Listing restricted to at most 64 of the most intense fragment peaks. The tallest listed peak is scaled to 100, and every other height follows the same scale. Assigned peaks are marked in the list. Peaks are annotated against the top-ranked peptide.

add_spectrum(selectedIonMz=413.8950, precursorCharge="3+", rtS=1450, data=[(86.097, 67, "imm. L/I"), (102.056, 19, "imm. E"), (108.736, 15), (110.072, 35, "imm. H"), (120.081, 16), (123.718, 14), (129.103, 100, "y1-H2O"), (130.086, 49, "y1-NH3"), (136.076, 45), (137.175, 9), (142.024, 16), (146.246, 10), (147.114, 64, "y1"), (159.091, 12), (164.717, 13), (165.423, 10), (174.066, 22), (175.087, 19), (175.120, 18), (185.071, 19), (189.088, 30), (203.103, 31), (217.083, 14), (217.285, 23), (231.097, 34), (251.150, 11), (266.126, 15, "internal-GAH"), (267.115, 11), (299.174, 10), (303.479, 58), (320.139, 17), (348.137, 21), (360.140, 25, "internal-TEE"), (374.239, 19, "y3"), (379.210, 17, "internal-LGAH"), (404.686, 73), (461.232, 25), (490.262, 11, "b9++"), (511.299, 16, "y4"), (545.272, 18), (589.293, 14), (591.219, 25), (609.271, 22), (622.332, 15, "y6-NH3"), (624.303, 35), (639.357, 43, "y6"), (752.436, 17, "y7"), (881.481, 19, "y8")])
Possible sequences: {"KTEELGAHINK": "99%"}
Modified residues: none
Elemental formula: C53H90N16O18
Theoretical neutral mass: 1238.6619 Da
Precursor error: +1.0 ppm
Intensity explained: 43%
Bond coverage: 7 of 10
Precursor neutral mass: 1238.663 Da

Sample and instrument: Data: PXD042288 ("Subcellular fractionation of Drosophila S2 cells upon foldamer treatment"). Origin (species): Drosophila melanogaster. The enzyme used for digestion was trypsin. Fragmentation by HCD; spectra measured on Q Exactive HF.